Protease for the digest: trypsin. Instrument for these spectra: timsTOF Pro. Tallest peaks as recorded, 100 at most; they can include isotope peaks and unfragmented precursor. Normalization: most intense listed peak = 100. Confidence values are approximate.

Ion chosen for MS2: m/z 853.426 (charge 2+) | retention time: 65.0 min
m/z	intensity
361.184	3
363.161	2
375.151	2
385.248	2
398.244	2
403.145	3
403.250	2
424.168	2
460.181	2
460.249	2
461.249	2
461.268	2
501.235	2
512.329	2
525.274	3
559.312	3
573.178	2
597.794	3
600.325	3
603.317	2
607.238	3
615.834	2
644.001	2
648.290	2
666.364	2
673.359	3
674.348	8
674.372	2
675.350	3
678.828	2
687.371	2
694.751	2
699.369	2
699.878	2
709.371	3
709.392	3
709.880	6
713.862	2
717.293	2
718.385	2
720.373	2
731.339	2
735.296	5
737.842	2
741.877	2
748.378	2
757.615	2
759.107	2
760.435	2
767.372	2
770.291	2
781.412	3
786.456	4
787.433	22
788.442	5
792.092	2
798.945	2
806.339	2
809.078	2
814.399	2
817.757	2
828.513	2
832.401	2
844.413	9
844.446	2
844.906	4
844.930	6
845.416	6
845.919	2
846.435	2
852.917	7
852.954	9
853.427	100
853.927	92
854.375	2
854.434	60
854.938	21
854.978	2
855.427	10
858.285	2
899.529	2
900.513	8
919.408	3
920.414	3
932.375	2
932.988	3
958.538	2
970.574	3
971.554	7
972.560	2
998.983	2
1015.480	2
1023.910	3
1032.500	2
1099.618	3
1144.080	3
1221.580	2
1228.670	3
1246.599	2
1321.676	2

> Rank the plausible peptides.
GFGTDEQAIIDVVAN[Deamidated]R, probability 95%

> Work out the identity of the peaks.
y_3 361.18
b_4 363.16
internal-GTDE 403.15
b_5-H2O 460.18
y_4 460.25
y_5 559.31
b_6 607.24
y_6 674.35
y_6 M+1 675.35
y_13-H2O++ 713.86
b_7-H2O 717.29
b_7 735.30
y_7 787.43
y_7 M+1 788.44
b_8 806.34
precursor-H2O++ 844.41
precursor++ 853.43
precursor++ M+1 853.93
precursor++ M+2 854.43
precursor++ M+3 854.94
y_8 900.51
b_9 919.41
b_9 M+1 920.41
y_9 971.55
y_9 M+1 972.56
b_10-NH3 1015.48
b_10 1032.50
y_10 1099.62
y_11 1228.67
b_12 1246.60

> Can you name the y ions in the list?
y3, y4, y5, y6, y7, y8, y9, y10 and y11.

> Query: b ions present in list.
b4, b6, b7, b8, b9, b10 and b12.

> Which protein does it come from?
Annexin A7 (ANXA7, P20072), residues 175 to 190.

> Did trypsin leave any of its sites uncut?
Zero missed sites.